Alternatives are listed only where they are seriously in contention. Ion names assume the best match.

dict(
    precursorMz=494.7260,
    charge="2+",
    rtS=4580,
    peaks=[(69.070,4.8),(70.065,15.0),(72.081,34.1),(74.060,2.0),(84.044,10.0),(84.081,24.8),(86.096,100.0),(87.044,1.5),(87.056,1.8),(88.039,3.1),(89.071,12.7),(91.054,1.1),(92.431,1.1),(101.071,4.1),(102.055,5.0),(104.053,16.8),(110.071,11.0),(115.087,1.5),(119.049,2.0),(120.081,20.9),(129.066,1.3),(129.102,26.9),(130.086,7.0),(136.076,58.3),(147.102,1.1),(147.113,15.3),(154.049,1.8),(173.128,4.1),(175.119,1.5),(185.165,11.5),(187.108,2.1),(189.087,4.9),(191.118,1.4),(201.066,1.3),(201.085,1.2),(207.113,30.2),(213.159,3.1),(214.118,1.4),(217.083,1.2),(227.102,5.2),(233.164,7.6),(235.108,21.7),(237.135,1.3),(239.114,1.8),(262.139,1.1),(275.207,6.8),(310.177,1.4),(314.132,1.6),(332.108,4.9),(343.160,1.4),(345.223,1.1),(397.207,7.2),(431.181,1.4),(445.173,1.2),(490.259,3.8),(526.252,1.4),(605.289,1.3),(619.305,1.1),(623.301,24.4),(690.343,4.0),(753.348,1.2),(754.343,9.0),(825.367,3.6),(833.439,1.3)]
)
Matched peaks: 70.065 = imm(P), 84.044 = imm(E-H2O), 84.081 = imm(K-NH3), 102.055 = imm(E), 104.053 = imm(M), 129.102 = y1-H2O, 130.086 = y1-NH3, 136.076 = imm(Y), 147.113 = y1, 207.113 = a2, 235.108 = b2, 310.177 = y2, 314.132 = internal PES, 397.207 = y3, 445.173 = internal MPES, 526.252 = y4, 605.289 = y5-H2O, 623.301 = y5, 754.343 = y6
Top candidate: YAMPESYK
Probability correct: 99%
Mods: none
Chemical formula: C45H65N9O14S
Mass error: +0.3 ppm
Explained intensity: 49%
Protein: Flavin-dependent thymidylate synthase (thyX, O26061)
Location: 148-155
Precursor neutral mass: 987.437 Da

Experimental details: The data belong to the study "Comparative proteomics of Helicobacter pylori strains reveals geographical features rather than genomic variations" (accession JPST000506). Sample details: organism: Helicobacter pylori. The peptides result from digestion with trypsin.